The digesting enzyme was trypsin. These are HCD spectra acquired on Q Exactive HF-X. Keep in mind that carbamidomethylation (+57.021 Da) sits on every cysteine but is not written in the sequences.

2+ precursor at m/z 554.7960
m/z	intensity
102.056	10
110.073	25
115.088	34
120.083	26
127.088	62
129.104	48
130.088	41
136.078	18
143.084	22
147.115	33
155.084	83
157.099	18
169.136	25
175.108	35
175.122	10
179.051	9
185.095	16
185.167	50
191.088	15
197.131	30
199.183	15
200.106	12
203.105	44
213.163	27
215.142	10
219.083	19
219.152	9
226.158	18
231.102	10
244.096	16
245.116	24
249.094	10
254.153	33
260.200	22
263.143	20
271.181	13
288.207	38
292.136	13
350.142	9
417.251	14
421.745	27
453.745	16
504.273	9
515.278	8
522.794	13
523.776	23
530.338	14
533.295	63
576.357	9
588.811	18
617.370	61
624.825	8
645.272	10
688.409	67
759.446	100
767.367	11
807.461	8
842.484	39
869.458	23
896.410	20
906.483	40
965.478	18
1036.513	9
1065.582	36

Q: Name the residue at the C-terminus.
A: Residue: arginine (R).

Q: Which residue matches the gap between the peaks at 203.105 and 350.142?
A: They sit 147.037 apart, and that matches methionine (M) with oxidation (residue mass 147.035).

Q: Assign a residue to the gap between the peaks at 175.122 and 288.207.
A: The spacing comes out at 113.085. That corresponds to leucine or isoleucine (L/I), residue mass 113.084.

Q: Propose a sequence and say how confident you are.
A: TTM(+15.99)AASLELR
P(correct): 0.99
Not ruled out: none in contention

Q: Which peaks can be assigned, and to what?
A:
mz,ion
175.12,y(1)
288.21,y(2)
417.25,y(3)
530.34,y(4)
617.37,y(5)
688.41,y(6)
759.45,y(7)
906.48,y(8)
453.75,y(8)^2+
504.27,y(9)^2+
203.11,b(2)
350.14,b(3)
271.18,y(2)-NH3
842.48,y(8)-CH4SO
421.75,y(8)-CH4SO^2+
185.10,b(2)-H2O
175.11,a(2)
522.79,prec-CH4SO^2+
102.06,imm. E

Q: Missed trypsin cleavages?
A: Count: 0.

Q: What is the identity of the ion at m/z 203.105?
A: m/z 203.105: b(2), the first 2 residues (TT), charge 1+.